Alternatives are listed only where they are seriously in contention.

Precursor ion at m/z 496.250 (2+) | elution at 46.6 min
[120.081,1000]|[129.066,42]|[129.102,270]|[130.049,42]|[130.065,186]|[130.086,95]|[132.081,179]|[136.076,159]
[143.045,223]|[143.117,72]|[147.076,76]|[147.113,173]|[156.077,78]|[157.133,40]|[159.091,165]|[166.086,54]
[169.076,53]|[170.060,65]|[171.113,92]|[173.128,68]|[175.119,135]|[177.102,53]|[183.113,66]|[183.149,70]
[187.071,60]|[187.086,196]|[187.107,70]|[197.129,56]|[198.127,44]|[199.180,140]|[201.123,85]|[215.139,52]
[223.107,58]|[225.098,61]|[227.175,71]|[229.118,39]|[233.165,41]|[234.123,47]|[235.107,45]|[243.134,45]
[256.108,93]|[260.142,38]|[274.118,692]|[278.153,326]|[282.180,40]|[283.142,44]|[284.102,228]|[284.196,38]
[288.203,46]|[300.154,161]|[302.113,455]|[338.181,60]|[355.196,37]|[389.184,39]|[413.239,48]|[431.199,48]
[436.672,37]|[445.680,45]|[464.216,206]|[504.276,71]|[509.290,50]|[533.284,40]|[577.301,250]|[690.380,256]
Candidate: DWILGEMK, confident
PTMs: none
Molecular formula: C45H70N10O13S
Calculated mass: 990.4845 Da
Bond coverage: 5 of 7
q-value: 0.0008
From protein: NADH dehydrogenase [ubiquinone] flavoprotein 1, mitochondrial (Ndufv1, Q91YT0)
Organism: Mus musculus
Cleavage: one end was not made by the enzyme
Peak identities:
147.113  y1
278.153  y2
464.216  y4
577.301  y5
690.380  y6
302.113  b2
129.102  y1-H2O
130.086  y1-NH3
260.142  y2-H2O
389.184  y3-H2O
284.102  b2-H2O
274.118  a2
284.196  internal ILG
300.154  internal LGE
413.239  internal ILGE
431.199  internal LGEM
159.091  immonium W

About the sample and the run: The origin of the sample is Mus musculus. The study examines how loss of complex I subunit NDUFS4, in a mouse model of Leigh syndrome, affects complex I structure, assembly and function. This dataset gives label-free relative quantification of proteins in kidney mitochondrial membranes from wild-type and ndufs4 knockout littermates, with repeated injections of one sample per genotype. Sample details: material: kidney mitochondrial membranes; genotype: Ndufs4 knockout (-/-); health: Leigh syndrome model; time: age 4-5 weeks. The proteins underwent trypsin digestion. Fragmentation: HCD; instrument: Q Exactive HF.